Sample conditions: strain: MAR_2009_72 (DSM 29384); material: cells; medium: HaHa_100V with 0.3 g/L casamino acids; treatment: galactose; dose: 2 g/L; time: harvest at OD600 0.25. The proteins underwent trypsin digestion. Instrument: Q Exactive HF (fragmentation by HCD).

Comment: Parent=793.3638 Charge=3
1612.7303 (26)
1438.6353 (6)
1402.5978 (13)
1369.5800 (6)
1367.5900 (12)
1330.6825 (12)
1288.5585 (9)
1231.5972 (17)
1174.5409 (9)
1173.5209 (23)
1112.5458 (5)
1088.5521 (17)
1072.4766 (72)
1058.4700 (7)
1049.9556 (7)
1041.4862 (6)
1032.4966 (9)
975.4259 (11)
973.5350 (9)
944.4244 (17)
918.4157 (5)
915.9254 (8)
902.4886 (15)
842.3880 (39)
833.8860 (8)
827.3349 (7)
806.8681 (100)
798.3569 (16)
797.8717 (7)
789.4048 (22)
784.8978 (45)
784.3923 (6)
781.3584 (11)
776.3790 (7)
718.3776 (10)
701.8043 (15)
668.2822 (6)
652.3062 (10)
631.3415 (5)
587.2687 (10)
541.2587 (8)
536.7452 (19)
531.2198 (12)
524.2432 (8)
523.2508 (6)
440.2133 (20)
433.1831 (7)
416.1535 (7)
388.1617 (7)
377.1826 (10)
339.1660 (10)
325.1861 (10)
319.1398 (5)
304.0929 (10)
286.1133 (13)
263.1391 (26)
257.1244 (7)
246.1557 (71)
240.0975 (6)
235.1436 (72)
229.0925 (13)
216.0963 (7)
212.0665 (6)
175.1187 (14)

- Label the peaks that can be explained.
  175.1187: y1 +R
246.1557: y2 +A
524.2432: y4 +YD
652.3062: y5 +Q
781.3584: y6 +E
918.4157: y7 +H
975.4259: y8 +G
1072.4766: y9 +P
536.7452: y9++
1173.5209: y10 +T
587.2687: y10++
1288.5585: y11 +D
1402.5978: y12 +N
701.8043: y12++
1612.7303: y14 +PL
806.8681: y14++
842.3880: y15++ +A
915.9254: y16++ +F
944.4244: y17++ +G
1058.4700: y19++ +NN
263.1391: b2 +YV
377.1826: b3 +N
797.8717: y14-H2O++
798.3569: y14-NH3++
833.8860: y15-NH3++
1049.9556: y19-NH3++
531.2198: b5-NH3
235.1436: a2
229.0925: int(NN)
286.1133: int(NNG)
319.1398: int(NGF)
325.1861: int(PLN)
433.1831: int(NNGF)
440.2133: int(PLND)
541.2587: int(PLNDT)

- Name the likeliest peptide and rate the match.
  #1 YVNNGFAPLNDTPGHEQYDAR: 99%

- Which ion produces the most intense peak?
  The ion y14++ accounts for m/z 806.8681: the last 14 residues (PLNDTPGHEQYDAR), charge 2+.

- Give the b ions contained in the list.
  b2 and b3.

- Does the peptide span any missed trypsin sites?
  No, none.

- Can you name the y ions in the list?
  y1, y2, y4, y5, y6, y7, y8, y9, y10, y11, y12, y14, y15, y16, y17 and y19.